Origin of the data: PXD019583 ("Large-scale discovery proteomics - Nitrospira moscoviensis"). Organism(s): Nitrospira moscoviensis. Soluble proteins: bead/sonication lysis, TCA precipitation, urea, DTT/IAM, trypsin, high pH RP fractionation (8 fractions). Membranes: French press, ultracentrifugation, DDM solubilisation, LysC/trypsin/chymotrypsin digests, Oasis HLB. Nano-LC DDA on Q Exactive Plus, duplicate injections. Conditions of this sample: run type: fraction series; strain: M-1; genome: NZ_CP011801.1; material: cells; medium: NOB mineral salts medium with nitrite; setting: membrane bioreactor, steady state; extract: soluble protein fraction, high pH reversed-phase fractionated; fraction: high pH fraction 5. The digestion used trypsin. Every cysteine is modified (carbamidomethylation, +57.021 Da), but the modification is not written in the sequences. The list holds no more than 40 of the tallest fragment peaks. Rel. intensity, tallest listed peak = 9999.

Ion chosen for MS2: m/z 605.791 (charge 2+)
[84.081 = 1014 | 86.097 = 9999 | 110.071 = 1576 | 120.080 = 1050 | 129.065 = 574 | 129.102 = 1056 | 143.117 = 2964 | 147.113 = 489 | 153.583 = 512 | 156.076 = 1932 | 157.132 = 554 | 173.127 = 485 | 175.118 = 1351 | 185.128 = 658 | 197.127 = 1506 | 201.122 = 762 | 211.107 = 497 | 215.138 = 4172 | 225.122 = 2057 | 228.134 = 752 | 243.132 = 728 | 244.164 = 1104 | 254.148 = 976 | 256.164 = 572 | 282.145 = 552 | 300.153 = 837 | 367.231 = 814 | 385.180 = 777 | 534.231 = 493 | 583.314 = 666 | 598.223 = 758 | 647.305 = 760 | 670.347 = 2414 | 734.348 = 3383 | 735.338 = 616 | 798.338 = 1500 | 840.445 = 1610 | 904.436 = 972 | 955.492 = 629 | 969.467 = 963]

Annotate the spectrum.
{"y1 +R": 175.118, "y4 +M(ox)EM(ox)": 598.223, "y6 +SL": 798.338, "b2 +EL": 243.132, "b3 +G": 300.153, "y4-CH4SO": 534.231, "y6-CH4SO": 734.348, "b2-H2O": 225.122, "b3-H2O": 282.145, "a2": 215.138, "L/I immonium": 86.097}

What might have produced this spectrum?
ELGISLM(ox)EM(ox)R
Confidence: very high, 99%

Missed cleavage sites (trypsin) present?
No missed cleavages.

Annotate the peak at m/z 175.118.
m/z 175.118: y1, the last residue (R), charge 1+.